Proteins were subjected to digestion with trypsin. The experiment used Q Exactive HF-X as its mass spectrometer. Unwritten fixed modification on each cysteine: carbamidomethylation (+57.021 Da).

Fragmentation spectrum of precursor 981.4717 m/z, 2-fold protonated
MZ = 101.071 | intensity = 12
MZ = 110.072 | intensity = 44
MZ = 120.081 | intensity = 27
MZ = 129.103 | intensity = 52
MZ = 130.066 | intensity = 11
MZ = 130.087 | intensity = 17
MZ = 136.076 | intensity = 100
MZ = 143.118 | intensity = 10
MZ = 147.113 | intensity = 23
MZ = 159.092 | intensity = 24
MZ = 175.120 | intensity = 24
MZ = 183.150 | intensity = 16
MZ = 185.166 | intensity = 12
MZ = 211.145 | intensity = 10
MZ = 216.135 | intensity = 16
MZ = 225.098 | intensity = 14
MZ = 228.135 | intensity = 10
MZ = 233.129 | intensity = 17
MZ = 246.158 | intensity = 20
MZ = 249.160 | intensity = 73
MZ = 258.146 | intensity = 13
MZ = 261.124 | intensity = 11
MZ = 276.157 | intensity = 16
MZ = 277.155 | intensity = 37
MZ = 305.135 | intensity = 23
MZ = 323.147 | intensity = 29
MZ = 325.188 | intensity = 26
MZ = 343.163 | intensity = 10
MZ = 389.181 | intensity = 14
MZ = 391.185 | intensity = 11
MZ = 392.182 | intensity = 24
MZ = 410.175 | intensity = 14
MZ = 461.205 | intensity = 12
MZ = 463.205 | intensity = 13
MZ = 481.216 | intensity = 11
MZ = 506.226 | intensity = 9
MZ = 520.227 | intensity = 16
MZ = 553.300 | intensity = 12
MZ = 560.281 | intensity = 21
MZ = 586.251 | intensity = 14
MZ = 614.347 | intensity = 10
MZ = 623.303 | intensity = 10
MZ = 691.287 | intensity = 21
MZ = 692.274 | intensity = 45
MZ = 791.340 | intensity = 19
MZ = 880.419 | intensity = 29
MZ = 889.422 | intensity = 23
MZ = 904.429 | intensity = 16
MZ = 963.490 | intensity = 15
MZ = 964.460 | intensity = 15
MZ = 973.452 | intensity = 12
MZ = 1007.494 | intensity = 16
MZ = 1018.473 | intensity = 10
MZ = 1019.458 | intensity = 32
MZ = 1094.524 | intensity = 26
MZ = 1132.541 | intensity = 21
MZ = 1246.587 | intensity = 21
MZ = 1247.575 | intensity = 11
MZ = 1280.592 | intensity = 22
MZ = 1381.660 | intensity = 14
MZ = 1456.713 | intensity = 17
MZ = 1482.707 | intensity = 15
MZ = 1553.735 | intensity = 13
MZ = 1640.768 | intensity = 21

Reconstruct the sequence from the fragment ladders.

The precursor has m/z 981.4717 and charge 2+, which gives a neutral mass of 1960.929 Da.

Series: y; read from: C-terminus; start: water plus a proton (19.018):
y1 147.113: +128.095 = K
y2 276.157: +129.044 = E
y3 391.185: +115.028 = D
y4 520.227: +129.042 = tentatively E
y6 692.274: +172.047 = a gap (could be D + G, in either order)
y7 791.340: +99.066 = V
y8 904.429: +113.089 = L/I
y9 1019.458: +115.029 = D
y10 1132.541: +113.083 = L/I
y11 1246.587: +114.046 = N
y13 1456.713: +210.126 = a gap (could be L/I + P, in either order)
Step from the final y ion to the whole peptide (MH+): 505.22 = a gap, not read here

b ladder from the N-terminus, baseline proton = 1.007:
b2 277.155: +276.148 = a gap (could be L/I + Y, in either order)
b3 392.182: +115.027 = D
b4 506.226: +114.044 = N

Sequence with mass gaps: [276.148 Da]DN[210.126 Da]NLDLV[172.047 Da][129.042 Da]DEK. L = Leu or Ile.

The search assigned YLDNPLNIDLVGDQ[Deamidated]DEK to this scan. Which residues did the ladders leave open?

The gap of 276.148 is YL, calculated 276.147.
The gap of 210.126 is PL, calculated 210.137.
The gap of 172.047 is GD, calculated 172.048.
The gap of 129.042 is Q[Deamidated], calculated 129.043.
Whole peptide: calculated 1960.927 Da, measured 1960.929.

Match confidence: 99%
Fragment ions: y1-H2O 129.103 | y1-NH3 130.087 | immonium Y 136.076 | y1 147.113 | int. PL-CO 183.150 | int. PL 211.145 | int. LN 228.135 | a2 249.160 | y2-H2O 258.146 | y2 276.157 | b2 277.155 | int. NPL 325.188 | int. LDN 343.163 | y3 391.185 | b3 392.182 | b4 506.226 | y4 520.227 | int. PLNID 553.300 | b5-NH3 586.251 | y6 692.274 | y7 791.340 | y8 904.429 | y9 1019.458 | y10 1132.541 | y11 1246.587 | y13 1456.713 | b14-H2O 1553.735